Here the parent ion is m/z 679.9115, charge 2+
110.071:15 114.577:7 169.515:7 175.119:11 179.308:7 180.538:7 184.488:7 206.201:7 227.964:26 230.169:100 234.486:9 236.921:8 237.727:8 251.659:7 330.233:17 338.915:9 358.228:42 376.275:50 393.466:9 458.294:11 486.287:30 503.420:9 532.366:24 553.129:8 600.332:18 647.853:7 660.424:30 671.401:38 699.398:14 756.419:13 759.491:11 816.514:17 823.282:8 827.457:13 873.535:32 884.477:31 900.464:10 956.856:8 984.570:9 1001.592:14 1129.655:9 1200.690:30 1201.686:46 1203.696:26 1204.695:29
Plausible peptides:
- [TMT6plex]-QQGGVGAGVK[TMT6plex] (very high, 99%)
Elemental formula: C53[13C]8H105N15[15N]2O17
Intensity explained: 61%
Bond coverage: 9 of 9
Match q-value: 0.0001
Protein's organism: Drosophila melanogaster
Fragment assignments:
whole tag 230.169
a1 330.233
b1 358.228
y1 376.275
a2 458.294
b2 486.287
y3 532.366
b4 600.332
y5 660.424
prec-NH3^2 671.401
b5 699.398
b6 756.419
y6 759.491
y7 816.514
b7 827.457
y8 873.535
b8 884.477
y9-NH3 984.570
y9 1001.592

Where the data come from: Taxon: Drosophila melanogaster. Sample conditions: material: embryos; time: 18-24 h after egg laying; extract: anti-HA immunoprecipitation; mixed conditions: BRWD3-HA IP and Oregon-R control IP, 3 replicates each. For digestion, trypsin was used. Run on Orbitrap Fusion, fragmented with HCD.